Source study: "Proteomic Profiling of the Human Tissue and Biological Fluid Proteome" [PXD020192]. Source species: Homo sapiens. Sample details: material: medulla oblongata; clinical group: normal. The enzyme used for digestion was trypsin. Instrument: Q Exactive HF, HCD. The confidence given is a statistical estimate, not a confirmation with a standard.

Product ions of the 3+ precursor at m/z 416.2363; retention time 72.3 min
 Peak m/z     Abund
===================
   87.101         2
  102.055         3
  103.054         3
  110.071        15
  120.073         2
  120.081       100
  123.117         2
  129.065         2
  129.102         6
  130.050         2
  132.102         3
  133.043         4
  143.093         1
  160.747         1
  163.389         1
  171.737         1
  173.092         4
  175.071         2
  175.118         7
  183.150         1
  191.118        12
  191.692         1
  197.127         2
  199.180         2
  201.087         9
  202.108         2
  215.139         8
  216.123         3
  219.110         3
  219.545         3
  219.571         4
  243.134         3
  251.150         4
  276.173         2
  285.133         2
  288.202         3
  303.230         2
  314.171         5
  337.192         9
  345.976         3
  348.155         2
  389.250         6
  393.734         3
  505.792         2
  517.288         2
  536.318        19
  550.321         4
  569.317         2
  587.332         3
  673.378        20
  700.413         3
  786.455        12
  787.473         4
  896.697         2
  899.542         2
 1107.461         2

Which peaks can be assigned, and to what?
175.12 y1 +R
288.20 y2 +L
389.25 y3 +T
536.32 y4 +F
673.38 y5 +H
337.19 y5++
786.46 y6 +L
393.73 y6++
899.54 y7 +I
550.32 y9++ +AE
219.11 b2 +FA
348.16 b3 +E
505.79 y8-H2O++
191.12 a2
173.09 internal-AE-CO
197.13 internal-TL-H2O
201.09 internal-AE
215.14 internal-TL
243.13 internal-EI
251.15 internal-LH
285.13 internal-HF
314.17 internal-AEI
102.06 imm. E
110.07 imm. H
120.08 imm. F

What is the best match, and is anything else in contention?
FAEILHFTLR
Confidence: near certain, 99%
Could also be: none

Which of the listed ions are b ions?
b2 and b3.